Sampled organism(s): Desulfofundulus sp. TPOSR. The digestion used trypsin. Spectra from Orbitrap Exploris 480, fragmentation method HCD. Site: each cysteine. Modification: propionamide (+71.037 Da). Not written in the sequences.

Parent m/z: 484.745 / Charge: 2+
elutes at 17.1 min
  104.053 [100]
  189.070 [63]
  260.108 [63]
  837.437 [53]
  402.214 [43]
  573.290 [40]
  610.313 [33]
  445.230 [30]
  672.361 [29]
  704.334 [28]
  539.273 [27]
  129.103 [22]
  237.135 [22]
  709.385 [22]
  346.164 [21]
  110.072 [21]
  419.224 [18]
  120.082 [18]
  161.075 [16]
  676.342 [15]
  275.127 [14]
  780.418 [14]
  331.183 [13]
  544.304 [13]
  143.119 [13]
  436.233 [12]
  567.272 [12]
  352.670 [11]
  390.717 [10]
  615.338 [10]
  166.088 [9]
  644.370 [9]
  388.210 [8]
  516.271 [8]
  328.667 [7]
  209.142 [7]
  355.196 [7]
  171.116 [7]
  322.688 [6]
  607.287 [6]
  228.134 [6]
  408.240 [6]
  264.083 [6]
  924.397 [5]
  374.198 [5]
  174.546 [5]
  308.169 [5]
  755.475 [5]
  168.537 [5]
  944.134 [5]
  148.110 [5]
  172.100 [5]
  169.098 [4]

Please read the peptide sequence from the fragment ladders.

Precursor: m/z 484.745; charge: 2+; neutral mass: 967.475 Da.

Reading from the C-terminal end, the y series starts at water plus a proton (19.018):
y1 166.088: +147.070 = F
y3 402.214: +236.126 = maybe H + V; order not shown
y4 539.273: +137.059 = H
y5 610.313: +71.040 = A
y6 709.385: +99.072 = V
y7 780.418: +71.033 = A
y8 837.437: +57.019 = G
MH+ minus the last y ion: 131.05 = M

b-ion series, N-terminus onward, starting at 1.007 (a proton):
b2 189.070: +188.063 = maybe G + M, or S + T; order not shown
b3 260.108: +71.038 = A
b? 567.272: +307.164 = an unread stretch
b? 704.334: +137.062 = H
Spacing between the final b ion and MH+ minus water: 246.14 = maybe F + V; order not shown

b 704.334 plus y 166.088 differs from the neutral mass plus two protons by 99.07 = V

MGAVAHHVF is the matched peptide, and its calculated mass is 967.470 Da.

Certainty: 99%
Identified fragments: imm. M 104.053, imm. H 110.072, imm. F 120.082, int. AV-CO 143.119, a2 161.075, y1 166.088, int. AV 171.116, b2 189.070, int. HV-CO 209.142, int. GAV 228.134, int. HV 237.135, b3 260.108, int. HH 275.127, int. AHH 346.164, b7²⁺ 352.670, y6²⁺ 355.196, int. HHV 374.198, y7²⁺ 390.717, y3 402.214, y8²⁺ 419.224, int. VAHH 445.230, y4 539.273, b6 567.272, y5 610.313, a7 676.342, b7 704.334, y6 709.385, y7 780.418, y8 837.437